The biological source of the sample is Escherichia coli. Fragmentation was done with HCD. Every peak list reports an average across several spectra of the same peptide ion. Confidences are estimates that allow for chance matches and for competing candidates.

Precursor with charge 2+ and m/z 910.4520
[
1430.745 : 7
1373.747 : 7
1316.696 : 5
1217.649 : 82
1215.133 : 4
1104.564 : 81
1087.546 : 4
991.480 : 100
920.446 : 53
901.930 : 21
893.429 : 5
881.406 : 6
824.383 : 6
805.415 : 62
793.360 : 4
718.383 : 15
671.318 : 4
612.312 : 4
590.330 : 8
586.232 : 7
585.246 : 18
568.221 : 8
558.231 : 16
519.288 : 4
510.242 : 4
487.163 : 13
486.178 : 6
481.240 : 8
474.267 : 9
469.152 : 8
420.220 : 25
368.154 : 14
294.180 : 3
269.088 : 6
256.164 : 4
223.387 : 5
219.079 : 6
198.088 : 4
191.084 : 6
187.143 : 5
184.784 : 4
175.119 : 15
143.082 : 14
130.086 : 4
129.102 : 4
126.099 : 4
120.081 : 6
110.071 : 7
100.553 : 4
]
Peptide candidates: {"SMGNGGVLLADSGAAVSGTR": "very strong"}
Chemical formula: C73H126N24O28S | Calculated mass: 1818.8894 Da | Protein's organism: Escherichia coli
Fragment annotation:
| m/z | ion |
|---|---|
| 143.08 | internal-AA |
| 175.12 | y1 |
| 191.08 | a2 |
| 219.08 | b2 |
| 420.22 | y4 |
| 486.18 | b6-H2O |
| 487.16 | b6-NH3 |
| 519.29 | y5 |
| 585.25 | b7-H2O |
| 586.23 | b7-NH3 |
| 590.33 | y6 |
| 718.38 | y8 |
| 805.42 | y9 |
| 901.93 | parent-NH3^2 |
| 920.45 | y10 |
| 991.48 | y11 |
| 1087.55 | y12-NH3 |
| 1104.56 | y12 |
| 1217.65 | y13 |
| 1373.75 | y15 |